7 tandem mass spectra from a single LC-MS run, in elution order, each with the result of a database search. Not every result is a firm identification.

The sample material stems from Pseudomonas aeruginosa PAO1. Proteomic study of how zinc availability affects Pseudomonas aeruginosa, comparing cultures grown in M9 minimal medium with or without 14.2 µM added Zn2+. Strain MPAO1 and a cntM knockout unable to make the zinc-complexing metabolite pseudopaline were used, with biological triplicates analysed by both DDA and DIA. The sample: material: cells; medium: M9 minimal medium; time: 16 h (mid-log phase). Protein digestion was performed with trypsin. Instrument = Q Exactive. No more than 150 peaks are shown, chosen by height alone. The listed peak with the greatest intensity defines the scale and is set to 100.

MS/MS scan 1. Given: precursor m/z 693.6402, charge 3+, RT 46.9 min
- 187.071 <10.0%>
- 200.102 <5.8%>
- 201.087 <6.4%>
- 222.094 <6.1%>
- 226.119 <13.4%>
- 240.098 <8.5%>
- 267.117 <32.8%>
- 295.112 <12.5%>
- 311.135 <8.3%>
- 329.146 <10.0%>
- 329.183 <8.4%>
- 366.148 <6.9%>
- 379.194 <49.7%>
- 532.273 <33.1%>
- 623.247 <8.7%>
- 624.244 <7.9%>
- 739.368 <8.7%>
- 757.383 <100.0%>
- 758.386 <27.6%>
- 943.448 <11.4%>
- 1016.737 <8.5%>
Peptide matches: {"MYAEQAQQGEDAPQGEQAK": "90%"}
Fragment ions:
187.071: internal GE
200.102: internal QA
201.087: internal AE
226.119: internal PQ
267.117: a2
295.112: b2
311.135: internal AEQ-H2O
329.146: internal AEQ
329.183: y3-NH3
366.148: b3
379.194: y7++
532.273: y5
623.247: b5
739.368: y7-H2O
757.383: y7
758.386: y7 iso1
943.448: y9

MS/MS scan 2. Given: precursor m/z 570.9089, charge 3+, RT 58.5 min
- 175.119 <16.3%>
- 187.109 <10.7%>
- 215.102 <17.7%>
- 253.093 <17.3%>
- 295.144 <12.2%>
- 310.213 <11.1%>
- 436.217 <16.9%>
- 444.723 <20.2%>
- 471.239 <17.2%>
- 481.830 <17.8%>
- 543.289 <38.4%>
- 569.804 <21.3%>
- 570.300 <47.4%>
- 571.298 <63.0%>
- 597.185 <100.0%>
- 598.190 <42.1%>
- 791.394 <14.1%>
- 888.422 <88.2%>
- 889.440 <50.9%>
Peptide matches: {"DHDDNPEPGTGWSGAR": "90%"}
Fragment ions:
175.119: y1
253.093: b2
444.723: y9++
597.185: b5
598.190: b5 iso1
791.394: y8
888.422: y9

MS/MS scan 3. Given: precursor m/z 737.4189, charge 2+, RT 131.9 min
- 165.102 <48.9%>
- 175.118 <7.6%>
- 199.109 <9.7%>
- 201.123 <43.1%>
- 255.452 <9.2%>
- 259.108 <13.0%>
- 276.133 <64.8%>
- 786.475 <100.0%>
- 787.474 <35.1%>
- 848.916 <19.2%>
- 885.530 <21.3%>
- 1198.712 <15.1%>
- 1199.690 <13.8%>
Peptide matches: {"FQAEIVPLTVTAGK": "90%"}
Fragment ions:
201.123: internal TV
259.108: b2-NH3
276.133: b2
786.475: y8
787.474: y8 iso1
885.530: y9
1198.712: y12
1199.690: b11

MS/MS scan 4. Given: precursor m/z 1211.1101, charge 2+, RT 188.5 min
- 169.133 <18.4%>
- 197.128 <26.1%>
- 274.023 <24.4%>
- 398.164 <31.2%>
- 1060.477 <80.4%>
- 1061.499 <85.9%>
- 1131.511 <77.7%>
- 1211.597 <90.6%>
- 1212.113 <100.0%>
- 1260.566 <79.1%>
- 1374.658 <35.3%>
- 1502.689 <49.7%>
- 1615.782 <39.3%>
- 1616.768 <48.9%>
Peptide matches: {"VPLPDGQVLELEAPVDEMWQR": "90%"}
Fragment ions:
169.133: a2
197.128: b2
398.164: internal PDGQ
1060.477: y8
1131.511: y9
1260.566: y10
1502.689: y12
1615.782: y13

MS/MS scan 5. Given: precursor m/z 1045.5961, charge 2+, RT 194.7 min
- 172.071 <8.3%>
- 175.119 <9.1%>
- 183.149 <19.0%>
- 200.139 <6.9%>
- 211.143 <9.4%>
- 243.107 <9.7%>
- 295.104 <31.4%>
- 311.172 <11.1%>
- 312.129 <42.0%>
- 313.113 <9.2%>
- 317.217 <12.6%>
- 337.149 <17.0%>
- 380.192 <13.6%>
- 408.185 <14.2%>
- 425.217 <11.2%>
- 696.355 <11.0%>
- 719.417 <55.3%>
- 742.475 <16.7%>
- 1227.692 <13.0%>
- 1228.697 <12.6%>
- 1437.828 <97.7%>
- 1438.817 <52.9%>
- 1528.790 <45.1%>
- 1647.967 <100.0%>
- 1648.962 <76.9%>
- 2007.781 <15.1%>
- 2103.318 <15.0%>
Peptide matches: {"GNASLPLPLEEQVLAGAIGLK": "90%"}
Fragment ions:
172.071: b2
183.149: internal LP-CO
211.143: internal LP
243.107: b3
312.129: b4-H2O
313.113: b4-NH3
317.217: y3
425.217: b5-H2O
696.355: internal PLEEQV
719.417: y14++
742.475: y8
1227.692: y12
1228.697: y12 iso1
1437.828: y14
1647.967: y16
1648.962: y16 iso1

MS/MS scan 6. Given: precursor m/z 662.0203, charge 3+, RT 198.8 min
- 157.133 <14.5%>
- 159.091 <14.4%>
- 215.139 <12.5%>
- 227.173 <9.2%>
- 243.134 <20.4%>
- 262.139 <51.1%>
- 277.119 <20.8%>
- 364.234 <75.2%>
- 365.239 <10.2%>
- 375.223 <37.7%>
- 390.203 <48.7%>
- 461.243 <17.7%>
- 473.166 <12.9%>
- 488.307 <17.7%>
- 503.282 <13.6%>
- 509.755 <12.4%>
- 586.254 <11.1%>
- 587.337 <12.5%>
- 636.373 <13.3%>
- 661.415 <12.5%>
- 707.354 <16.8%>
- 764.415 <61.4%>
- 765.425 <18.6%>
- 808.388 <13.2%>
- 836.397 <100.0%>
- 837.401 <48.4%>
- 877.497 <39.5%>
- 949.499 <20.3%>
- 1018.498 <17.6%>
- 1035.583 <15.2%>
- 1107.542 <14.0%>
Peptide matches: {"ILHPMDEISAIEFLIDK": "99%"}
Fragment ions:
215.139: internal EI-CO
227.173: b2
243.134: internal EI
262.139: y2
277.119: internal EF
364.234: b3
365.239: b3 iso1
375.223: y3
390.203: internal IEF
473.166: internal PMDE
488.307: y4
503.282: internal IEFL
509.755: b9-H2O++
586.254: internal PMDEI
707.354: b6
764.415: y6
765.425: y6 iso1
836.397: b7
837.401: b7 iso1
877.497: y7
1018.498: b9-H2O
1035.583: y9
1107.542: b10

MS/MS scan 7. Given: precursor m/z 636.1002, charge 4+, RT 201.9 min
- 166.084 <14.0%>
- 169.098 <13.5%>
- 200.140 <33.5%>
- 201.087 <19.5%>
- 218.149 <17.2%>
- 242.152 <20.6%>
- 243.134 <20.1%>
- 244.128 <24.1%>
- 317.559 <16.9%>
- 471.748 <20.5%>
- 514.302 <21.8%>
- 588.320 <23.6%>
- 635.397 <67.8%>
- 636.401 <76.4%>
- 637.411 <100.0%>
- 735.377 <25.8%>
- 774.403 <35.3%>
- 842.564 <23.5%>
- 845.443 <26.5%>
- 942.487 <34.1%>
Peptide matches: {"LGAEVTVLEALDKFLPAADEQIAK": "60%", "something unlisted": "40%"}
Fragment ions:
200.140: y2-H2O
218.149: y2
242.152: b3
471.748: y9++
774.403: y7
845.443: y8
942.487: y9